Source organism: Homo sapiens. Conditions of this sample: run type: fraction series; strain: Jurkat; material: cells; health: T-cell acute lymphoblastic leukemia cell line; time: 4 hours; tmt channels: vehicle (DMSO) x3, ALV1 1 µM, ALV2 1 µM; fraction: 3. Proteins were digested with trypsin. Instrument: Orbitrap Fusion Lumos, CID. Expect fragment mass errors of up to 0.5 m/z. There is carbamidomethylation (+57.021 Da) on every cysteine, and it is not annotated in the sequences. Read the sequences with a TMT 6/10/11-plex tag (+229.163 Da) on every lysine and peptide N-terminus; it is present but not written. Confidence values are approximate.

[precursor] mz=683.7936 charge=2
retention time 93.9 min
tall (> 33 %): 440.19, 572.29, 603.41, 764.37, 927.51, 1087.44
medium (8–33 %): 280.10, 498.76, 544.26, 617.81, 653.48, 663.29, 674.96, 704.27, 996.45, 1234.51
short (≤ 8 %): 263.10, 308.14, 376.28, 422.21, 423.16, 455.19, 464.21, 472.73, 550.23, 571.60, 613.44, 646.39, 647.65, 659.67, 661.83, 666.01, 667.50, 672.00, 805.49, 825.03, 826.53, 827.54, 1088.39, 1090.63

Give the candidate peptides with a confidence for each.
1. CCLTYCFN [99%]

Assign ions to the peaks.
y2 at 280.10 | y3 at 440.19 | y4 at 603.41 | y5 at 704.27 | b2 at 550.23 | b3 at 663.29 | b4 at 764.37 | b5 at 927.51 | b6 at 1087.44 | b7 at 1234.51 | y2-NH3 at 263.10 | y3-H2O at 422.21 | precursor-H2O(2+) at 674.96 | b6 M+1 at 1088.39